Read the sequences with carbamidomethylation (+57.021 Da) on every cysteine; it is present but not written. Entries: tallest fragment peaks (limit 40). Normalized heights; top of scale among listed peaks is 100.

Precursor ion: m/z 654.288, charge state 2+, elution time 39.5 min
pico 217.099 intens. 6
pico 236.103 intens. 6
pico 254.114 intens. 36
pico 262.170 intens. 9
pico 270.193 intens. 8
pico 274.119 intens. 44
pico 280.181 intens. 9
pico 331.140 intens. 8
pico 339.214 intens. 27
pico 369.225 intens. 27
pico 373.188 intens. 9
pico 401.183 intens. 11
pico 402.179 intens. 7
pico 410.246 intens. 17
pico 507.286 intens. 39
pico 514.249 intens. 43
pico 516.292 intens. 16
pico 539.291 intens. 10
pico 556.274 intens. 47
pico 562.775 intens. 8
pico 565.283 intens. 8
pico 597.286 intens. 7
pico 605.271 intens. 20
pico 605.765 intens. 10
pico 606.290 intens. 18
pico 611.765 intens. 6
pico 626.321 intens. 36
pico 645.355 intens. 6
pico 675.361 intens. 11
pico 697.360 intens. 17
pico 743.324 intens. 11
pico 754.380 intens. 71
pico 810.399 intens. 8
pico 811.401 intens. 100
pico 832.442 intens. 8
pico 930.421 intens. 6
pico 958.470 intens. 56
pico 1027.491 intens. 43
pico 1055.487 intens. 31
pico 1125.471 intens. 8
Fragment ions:
y2-H2O 262.170
y2 280.181
b5-H3PO4 597.286
b8-H3PO4 930.421
Call: R(+6.02)S(+79.97)S(+79.97)VVFADEK(+4.03), 0.60; something else, 0.40

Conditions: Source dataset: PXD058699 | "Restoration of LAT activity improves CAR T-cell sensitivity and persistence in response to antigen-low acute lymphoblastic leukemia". The sample was sourced from Homo sapiens. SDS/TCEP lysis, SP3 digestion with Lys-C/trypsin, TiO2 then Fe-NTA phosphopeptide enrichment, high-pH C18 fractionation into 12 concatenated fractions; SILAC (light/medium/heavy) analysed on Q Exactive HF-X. The sample: strain: Jurkat (CD22BBz CAR clone) co-incubated with NALM6; material: cells; time: 15 min co-incubation; extract: phosphopeptides (TiO2 and Fe-NTA enrichment); fraction: high pH fraction 6. Proteolysis: trypsin. These are HCD spectra acquired on Q Exactive HF-X.